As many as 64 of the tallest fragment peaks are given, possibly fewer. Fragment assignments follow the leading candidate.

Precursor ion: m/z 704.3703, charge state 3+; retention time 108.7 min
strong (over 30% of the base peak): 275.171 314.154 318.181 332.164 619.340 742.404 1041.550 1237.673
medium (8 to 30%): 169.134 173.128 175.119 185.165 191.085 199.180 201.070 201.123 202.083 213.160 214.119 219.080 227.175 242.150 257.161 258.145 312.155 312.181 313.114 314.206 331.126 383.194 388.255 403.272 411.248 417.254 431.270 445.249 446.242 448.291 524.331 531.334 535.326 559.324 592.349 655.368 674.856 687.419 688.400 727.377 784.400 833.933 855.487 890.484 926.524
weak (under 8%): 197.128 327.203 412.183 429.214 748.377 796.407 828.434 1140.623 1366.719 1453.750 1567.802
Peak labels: 175.119 y1 +R, 312.181 y2 +H, 411.248 y3 +V, 524.331 y4 +L, 655.368 y5 +M, 742.404 y6 +S, 855.487 y7 +L, 926.524 y8 +A, 1041.550 y9 +D, 1140.623 y10 +V, 1453.750 y13 +AEP(ox), 727.377 y13++, 1567.802 y14 +N, 784.400 y14++, 833.933 y15++ +V, 890.484 y16++ +L, 219.080 b2 +MS, 332.164 b3 +I, 445.249 b4 +L, 201.070 b2-H2O, 314.154 b3-H2O, 191.085 a2, 417.254 a4, 314.206 internal SIL, 327.203 internal LVN
Match: MSILVNAEP(ox)VDALSMLVHR
Assignment confidence: very strong, 99%
Other possibilities: none found
Theoretical neutral mass: 2110.0915 Da
Precursor mass error: -1.1 ppm
Share of listed intensity explained: 42%
From protein: Elongation factor 4 (lepA, A0A9W6GWL2)

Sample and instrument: The sample was taken from Methylocystis hydrogenophila. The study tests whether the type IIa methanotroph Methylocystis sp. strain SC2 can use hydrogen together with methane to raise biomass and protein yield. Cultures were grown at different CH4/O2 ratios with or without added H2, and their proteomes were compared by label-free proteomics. Sample conditions: strain: SC2; material: cells. Protease for the digest: trypsin. The data come from Q Exactive.